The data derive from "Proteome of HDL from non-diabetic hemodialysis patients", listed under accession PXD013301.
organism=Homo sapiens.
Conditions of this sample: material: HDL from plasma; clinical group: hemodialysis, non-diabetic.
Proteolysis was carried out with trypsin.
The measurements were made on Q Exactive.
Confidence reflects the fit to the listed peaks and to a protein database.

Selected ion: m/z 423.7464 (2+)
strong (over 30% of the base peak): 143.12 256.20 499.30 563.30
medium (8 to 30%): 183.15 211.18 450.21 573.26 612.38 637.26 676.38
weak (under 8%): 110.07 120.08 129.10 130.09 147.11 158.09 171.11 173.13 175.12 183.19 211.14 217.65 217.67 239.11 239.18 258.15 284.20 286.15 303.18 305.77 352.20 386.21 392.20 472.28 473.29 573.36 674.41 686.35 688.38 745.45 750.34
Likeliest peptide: (cam)-LLLM(ox)GAR (prob. 0.90)
Intensity explained: 72%; Bond coverage: 5 of 6; Protein match: Apolipoprotein B-100 (APOB, P04114)
Assignments: 143.12 (a1), 256.20 (a2), 499.30 (y5-CH4SO), 563.30 (y5), 612.38 (y6-CH4SO), 676.38 (y6), 450.21 (y4), 284.20 (b2), 386.21 (y4-CH4SO), 303.18 (y3), 175.12 (y1), 171.11 (b1), 286.15 (y3-NH3), 158.09 (y1-NH3)